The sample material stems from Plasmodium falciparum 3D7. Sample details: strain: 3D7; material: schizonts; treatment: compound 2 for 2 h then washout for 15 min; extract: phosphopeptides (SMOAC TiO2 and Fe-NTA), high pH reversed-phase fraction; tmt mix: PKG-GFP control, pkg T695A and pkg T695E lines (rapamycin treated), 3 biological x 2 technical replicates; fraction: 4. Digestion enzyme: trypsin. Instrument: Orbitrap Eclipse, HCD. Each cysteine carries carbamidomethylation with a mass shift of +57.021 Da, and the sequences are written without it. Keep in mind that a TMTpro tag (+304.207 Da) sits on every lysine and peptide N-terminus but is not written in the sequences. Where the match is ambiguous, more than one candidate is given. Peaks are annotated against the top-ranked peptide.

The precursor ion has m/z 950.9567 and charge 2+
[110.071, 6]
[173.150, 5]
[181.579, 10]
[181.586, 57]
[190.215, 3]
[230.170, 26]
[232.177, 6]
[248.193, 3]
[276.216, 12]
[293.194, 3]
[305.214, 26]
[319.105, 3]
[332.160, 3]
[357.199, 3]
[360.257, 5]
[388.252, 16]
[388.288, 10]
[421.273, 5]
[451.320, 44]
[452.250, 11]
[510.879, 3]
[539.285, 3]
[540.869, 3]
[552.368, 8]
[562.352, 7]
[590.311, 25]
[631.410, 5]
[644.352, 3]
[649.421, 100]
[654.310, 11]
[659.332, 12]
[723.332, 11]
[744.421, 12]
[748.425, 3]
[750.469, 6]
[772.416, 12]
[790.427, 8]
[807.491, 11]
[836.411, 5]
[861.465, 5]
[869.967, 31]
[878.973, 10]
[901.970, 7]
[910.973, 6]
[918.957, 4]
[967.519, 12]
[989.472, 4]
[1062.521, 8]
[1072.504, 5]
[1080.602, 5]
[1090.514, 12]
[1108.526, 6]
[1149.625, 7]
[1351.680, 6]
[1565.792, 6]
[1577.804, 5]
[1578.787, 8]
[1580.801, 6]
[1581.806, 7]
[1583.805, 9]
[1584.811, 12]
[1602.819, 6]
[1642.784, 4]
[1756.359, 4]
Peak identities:
305.214	whole tag
319.105	internal CGT
451.320	y1
452.250	b1
539.285	b2
552.368	y2
590.311	b3-CH4SO
631.410	y3-H2O
649.421	y3
654.310	b3
723.332	b4-H3PO4
750.469	y4
807.491	y5
836.411	b5-H3PO4
901.970	p-H3PO4^2
918.957	p-CH4SO^2
967.519	y6
1080.602	y7
1149.625	y8-H3PO4
1351.680	y10-H3PO4
What it could be:
1) M(ox)SDS(ph)ICGTPTK	0.99
Modified residues: oxidation on M1 and phosphorylation on S4; Theoretical neutral mass: 1899.8968 Da; Precursor mass error: +1.1 ppm; Share of listed intensity explained: 44%; Bond coverage: 10 of 10; Organism: Plasmodium falciparum; Neutral mass: 1899.899 Da